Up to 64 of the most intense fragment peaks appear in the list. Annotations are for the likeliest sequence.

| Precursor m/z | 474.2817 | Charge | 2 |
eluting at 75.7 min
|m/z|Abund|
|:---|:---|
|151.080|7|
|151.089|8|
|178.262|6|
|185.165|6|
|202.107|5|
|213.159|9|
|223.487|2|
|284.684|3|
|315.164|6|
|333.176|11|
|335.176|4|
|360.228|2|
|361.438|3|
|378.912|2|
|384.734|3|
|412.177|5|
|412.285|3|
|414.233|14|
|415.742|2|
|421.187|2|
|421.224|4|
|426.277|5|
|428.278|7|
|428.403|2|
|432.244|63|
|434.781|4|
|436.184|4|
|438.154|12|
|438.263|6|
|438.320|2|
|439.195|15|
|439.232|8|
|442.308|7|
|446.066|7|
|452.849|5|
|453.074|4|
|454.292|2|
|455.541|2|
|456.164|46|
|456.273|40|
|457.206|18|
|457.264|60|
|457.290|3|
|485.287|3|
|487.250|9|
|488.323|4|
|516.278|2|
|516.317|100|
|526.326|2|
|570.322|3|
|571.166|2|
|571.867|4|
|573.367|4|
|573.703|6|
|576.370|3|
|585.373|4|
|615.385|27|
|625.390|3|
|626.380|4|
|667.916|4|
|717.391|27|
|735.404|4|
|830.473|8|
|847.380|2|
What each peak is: 185.165 a2, 213.159 b2, 315.164 y3-H2O, 333.176 y3, 360.228 b3, 414.233 y4-H2O, 432.244 y4, 488.323 a5, 516.317 b5, 570.322 y6-H2O, 615.385 b6, 717.391 y7-H2O, 735.404 y7, 830.473 b8
Leading candidate: VLFGVVNTV
Est. probability: 0.99
Formula: C45H74N10O12; Monoisotopic mass: 946.5488 Da; Precursor error: +0.1 ppm; Bond coverage: 5 of 8; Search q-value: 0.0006; Protein match: Protein-cysteine N-palmitoyltransferase HHAT-like protein (HHATL, Q9HCP6); Organism: Homo sapiens; Precursor neutral mass: 946.549 Da; Residues whose order the peaks leave open: V1-L2, G4-V5, N7-T8

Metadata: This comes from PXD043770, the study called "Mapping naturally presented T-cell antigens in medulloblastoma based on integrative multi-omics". The sample material stems from Homo sapiens. Sample conditions: material: brain tumor tissue; clinical group: medulloblastoma; extract: HLA class I immunoprecipitation (W6/32). Enzyme: none (no digestion step). For these measurements the instrument was Orbitrap Fusion Lumos and fragmentation was done by CID.